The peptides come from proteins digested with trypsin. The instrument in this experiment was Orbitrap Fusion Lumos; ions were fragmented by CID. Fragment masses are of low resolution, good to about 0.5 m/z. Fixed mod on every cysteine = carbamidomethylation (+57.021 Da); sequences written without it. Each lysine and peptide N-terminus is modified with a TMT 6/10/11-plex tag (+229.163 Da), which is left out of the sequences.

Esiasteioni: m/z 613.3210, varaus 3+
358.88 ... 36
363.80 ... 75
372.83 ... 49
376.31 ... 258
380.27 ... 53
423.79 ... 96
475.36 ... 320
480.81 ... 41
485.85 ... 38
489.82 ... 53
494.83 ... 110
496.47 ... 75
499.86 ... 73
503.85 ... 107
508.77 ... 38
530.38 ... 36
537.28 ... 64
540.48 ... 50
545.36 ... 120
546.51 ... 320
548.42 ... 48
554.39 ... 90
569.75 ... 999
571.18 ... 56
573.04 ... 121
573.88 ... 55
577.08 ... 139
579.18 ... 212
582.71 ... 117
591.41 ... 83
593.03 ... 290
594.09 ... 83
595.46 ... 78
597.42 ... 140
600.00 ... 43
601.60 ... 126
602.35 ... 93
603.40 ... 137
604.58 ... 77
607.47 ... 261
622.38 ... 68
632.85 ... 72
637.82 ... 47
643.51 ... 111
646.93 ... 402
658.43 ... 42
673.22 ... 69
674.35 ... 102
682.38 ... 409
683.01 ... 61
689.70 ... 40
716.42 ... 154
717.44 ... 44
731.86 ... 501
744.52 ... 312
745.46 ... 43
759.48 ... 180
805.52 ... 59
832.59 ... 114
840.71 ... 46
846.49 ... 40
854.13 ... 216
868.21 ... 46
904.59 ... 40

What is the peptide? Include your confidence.
NMFHSCTGQAVK
How sure: very strong

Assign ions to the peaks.
731.86 b11^2, 682.38 b10^2 or y10^2, 646.93 b9^2, 475.36 b2 or y2, 546.51 y3, 607.47 precursor-H2O^3, 376.31 y1, 759.48 b4, 545.36 b7-H2O^2, 582.71 b8^2, 832.59 y6, 494.83 b6-H2O^2, 503.85 b6^2, 423.79 b5^2, 554.39 b7^2, 622.38 b3, 540.48 y8^2, 846.49 b5

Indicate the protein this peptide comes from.
Small subunit processome component 20 homolog (UTP20, O75691), residues 237 to 248.

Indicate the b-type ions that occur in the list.
b3, b4, b5, b6, b7, b8, b9 and b11.

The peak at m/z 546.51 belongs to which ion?
mz=546.51; ion=y3; description=the last 3 residues (AVK), charge 1+

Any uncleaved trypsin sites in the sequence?
Missed sites: 0.